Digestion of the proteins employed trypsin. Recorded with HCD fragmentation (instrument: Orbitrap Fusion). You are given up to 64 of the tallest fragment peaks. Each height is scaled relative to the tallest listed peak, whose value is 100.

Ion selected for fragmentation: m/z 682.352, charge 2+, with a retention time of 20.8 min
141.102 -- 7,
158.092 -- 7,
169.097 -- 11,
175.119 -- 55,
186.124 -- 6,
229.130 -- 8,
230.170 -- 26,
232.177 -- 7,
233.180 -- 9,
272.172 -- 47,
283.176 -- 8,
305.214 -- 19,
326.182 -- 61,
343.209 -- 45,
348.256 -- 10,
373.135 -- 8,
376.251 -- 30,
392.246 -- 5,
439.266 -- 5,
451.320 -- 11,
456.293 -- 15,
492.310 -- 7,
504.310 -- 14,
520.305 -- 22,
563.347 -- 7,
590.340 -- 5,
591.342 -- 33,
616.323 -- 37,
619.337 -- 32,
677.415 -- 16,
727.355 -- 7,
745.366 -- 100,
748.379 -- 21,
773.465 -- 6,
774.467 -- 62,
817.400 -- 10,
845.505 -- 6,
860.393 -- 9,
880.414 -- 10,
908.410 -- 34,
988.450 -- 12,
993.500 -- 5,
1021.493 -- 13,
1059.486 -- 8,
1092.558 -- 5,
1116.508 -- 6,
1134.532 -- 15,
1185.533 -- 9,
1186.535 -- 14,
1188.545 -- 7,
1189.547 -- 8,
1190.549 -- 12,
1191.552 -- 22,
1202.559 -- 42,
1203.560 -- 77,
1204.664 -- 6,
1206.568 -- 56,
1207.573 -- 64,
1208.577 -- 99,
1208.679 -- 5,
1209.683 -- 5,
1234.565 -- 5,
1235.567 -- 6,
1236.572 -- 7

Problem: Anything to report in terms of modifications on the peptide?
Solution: Yes. Modification(s): a TMTpro tag on the N-terminus and carbamidomethylation on C5.

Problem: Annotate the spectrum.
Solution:
mz,ion
175.119,y1 +R
343.209,y3 +PA
456.293,y4 +L
616.323,y5 +C[Carbamidomethyl]
745.366,y6 +E
860.393,y7 +D
988.450,y8 +Q
376.251,b1 +[TMTpro]-A
504.310,b2 +Q
619.337,b3 +D
748.379,b4 +E
908.410,b5 +C[Carbamidomethyl]
1021.493,b6 +L
158.092,y1-NH3
229.130,y2-NH3
326.182,y3-NH3
439.266,y4-NH3
727.355,y6-H2O
348.256,a1
591.342,a3
880.414,a5
993.500,a6
141.102,internal PA-CO
169.097,internal PA
373.135,internal QDE
305.214,intact tag

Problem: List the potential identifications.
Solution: [TMTpro]-AQDEC[Carbamidomethyl]LPAR (99%)